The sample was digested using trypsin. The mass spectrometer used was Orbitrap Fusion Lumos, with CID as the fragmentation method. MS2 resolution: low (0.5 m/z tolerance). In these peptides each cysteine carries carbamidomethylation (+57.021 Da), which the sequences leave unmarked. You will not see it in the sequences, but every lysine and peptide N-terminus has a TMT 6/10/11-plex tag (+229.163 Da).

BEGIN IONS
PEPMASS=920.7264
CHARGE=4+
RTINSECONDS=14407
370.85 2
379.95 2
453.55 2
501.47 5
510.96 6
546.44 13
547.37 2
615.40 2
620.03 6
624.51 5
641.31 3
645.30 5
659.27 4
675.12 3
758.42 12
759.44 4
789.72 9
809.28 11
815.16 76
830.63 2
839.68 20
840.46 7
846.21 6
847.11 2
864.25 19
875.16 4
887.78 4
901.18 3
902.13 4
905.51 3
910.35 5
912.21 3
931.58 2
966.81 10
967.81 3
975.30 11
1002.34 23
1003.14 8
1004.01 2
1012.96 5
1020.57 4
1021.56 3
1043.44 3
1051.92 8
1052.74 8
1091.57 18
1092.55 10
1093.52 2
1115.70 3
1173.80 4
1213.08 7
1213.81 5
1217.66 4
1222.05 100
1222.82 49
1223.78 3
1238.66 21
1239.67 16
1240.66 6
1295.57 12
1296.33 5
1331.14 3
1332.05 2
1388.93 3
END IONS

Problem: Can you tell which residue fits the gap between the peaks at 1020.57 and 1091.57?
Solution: The separation is 71.00, consistent with alanine (A) at residue mass 71.04.

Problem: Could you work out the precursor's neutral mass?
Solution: The expression (m/z − 1.00728) × 4 evaluates to 3678.876 Da.

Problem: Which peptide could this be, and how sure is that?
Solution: DGVGTVFDAFPDQVAIQLNDTHPALAIPELMR
Chance of being right: 99%

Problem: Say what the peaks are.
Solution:
645.30	y5
624.51	y11++
966.81	y17++
1002.34	y18++
1115.70	y20++
1222.05	y22++
815.16	y22+++
1295.57	y23++
864.25	y23+++
501.47	b3
659.27	b5
905.51	b7
1020.57	b8
1091.57	b9
546.44	b9++
1238.66	b10
839.68	b14++
931.58	b16++
641.31	b5-H2O
758.42	y6 or b6
789.72	y14++ or b13++
1021.56	b8 iso1
1092.55	b9 iso1
1239.67	b10 iso1

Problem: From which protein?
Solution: Glycogen phosphorylase, liver form (Pygl, P09811), residues 321 to 352.

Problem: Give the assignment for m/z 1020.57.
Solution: At m/z 1020.57 the ion is b8, which denotes the first 8 residues (DGVGTVFD), charge 1+.